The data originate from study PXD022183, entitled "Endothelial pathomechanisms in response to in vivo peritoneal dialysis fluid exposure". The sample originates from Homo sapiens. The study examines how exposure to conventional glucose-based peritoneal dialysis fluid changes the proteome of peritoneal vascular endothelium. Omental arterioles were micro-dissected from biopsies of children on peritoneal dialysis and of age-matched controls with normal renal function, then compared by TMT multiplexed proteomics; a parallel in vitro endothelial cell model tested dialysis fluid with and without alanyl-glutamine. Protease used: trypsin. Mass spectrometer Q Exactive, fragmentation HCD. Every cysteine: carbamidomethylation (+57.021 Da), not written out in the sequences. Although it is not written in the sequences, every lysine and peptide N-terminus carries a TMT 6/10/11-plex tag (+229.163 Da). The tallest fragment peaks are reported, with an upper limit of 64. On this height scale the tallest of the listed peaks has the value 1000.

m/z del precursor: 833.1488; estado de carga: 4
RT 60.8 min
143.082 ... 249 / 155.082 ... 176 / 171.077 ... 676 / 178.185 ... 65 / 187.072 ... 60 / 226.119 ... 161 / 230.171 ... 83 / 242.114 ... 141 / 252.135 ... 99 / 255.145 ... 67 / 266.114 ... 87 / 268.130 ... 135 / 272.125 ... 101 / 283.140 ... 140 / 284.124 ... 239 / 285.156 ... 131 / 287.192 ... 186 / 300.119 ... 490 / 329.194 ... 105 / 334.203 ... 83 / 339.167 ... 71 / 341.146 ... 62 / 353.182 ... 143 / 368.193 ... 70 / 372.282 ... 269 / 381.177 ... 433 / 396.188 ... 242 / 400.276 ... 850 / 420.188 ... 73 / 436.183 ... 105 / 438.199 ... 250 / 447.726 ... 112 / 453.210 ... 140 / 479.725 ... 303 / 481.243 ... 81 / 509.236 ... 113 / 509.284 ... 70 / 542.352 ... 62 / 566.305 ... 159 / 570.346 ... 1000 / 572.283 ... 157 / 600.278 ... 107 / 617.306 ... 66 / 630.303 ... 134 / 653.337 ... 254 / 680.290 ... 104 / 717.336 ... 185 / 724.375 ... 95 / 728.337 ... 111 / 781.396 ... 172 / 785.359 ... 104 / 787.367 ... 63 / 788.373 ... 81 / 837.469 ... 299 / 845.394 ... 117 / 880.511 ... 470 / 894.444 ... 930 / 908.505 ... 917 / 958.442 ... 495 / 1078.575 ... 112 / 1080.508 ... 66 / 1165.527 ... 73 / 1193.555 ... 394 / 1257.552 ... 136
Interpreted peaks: 329.194 [y3], 630.303 [y6], 717.336 [y7], 788.373 [y8], 845.394 [y9], 958.442 [y10], 479.725 [y10^2+], 1257.552 [y13], 287.192 [b1], 400.276 [b2], 570.346 [b4], 837.469 [b7], 908.505 [b8], 1078.575 [b10], 255.145 [y2-17], 509.284 [y5-64], 566.305 [y6-64], 653.337 [y7-64], 724.375 [y8-64], 781.396 [y9-64], 894.444 [y10-64], 447.726 [y10-64^2+], 1080.508 [y12-64], 1193.555 [y13-64], 372.282 [a2], 542.352 [a4], 880.511 [a8], 242.114 [internal-P[+15.9949]GA], 252.135 [internal-GPP], 266.114 [internal-PGE-18], 268.130 [internal-P[+15.9949]GP], 283.140 [internal-GPQ], 284.124 [internal-PGE], 300.119 [internal-GEP[+15.9949]], 339.167 [internal-PP[+15.9949]GA], 381.177 [internal-P[+15.9949]GPP[+15.9949]], 396.188 [internal-P[+15.9949]GPQ], 438.199 [internal-P[+15.9949]GPP[+15.9949]G], 453.210 [internal-P[+15.9949]GPQG], 509.236 [internal-P[+15.9949]GPP[+15.9949]GA], 600.278 [internal-P[+15.9949]GPQGF], 230.171 [tag ion]
Top hit: GLP[+15.9949]GPP[+15.9949]GAP[+15.9949]GPQGFQGPPGEP[+15.9949]GEP[+15.9949]GASGPM[+15.9949]GPR
Reliability: 0.25
Also possible: GLP[+15.9949]GPP[+15.9949]GAP[+15.9949]GPQGFQGPPGEP[+15.9949]GEP[+15.9949]GASGP[+15.9949]MGPR, probability 0.10
Neutral mass: 3328.566 Da